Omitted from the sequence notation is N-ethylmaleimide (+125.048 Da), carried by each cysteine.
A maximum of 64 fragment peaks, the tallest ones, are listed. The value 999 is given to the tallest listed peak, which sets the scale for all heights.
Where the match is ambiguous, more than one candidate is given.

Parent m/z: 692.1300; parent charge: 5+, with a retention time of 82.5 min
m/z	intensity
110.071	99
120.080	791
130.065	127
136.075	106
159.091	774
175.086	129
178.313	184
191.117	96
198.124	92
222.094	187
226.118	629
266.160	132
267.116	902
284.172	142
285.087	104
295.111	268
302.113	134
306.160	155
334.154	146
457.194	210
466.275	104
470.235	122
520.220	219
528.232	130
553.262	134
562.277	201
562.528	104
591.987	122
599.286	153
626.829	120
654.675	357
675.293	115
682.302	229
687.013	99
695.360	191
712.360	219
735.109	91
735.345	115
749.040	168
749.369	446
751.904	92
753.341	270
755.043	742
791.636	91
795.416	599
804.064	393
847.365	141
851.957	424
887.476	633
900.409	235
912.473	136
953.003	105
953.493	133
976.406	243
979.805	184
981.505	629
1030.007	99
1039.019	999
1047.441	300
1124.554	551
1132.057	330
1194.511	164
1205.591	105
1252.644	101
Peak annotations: [(110.071, "immonium H"), (120.080, "immonium F"), (136.075, "immonium Y"), (159.091, "immonium W"), (198.124, "internal-PQ-CO"), (226.118, "internal-PQ"), (266.160, "y2-H2O"), (267.116, "a2"), (284.172, "y2"), (295.111, "b2"), (302.113, "internal-WD"), (306.160, "internal-FW-CO"), (334.154, "internal-FW"), (457.194, "internal-PTEE"), (466.275, "internal-SLHK"), (470.235, "y4"), (520.220, "b4"), (528.232, "internal-PTEEA"), (553.262, "internal-PQPTE"), (591.987, "y16+++"), (626.829, "y11++"), (654.675, "y18+++"), (675.293, "internal-PTEEAF"), (682.302, "internal-PQPTEE"), (695.360, "y12++"), (712.360, "y6"), (751.904, "y13++"), (755.043, "y20+++"), (795.416, "y14++"), (804.064, "y21+++"), (847.365, "b7"), (851.957, "y15++"), (887.476, "y16++"), (912.473, "y8"), (953.003, "y17++"), (976.406, "b8"), (979.805, "y26+++"), (981.505, "y18++"), (1030.007, "y19-H2O++"), (1039.019, "y19++"), (1047.441, "b9"), (1124.554, "y10"), (1132.057, "y20++"), (1194.511, "b10"), (1205.591, "y21++"), (1252.644, "y11")]
Suggested sequence: MYPQPTEEAFWDGMAISLHKPDSILEGEHK (0.99)
Chemical formula: C155H230N38O48S2
Calculated monoisotopic mass: 3455.6166 Da
Mass error: -0.9 ppm
Bonds covered: 20 of 29
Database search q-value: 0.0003
Neutral mass: 3455.614 Da
Residues the ladder does not order: M1-Y2, P3-Q4, P5-E7, P21-D22, S23-I24, L25-E26, G27-E28, H29-K30

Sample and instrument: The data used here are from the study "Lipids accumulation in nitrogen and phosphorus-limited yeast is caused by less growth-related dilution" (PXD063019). The study's record names Yarrowia lipolytica and Rhodotorula toruloides. Experimental condition: strain: IFO0880; material: cells; method: label-free data-dependent acquisition, Orbitrap Fusion Lumos. The sample was digested using trypsin. Peptides were fragmented with HCD.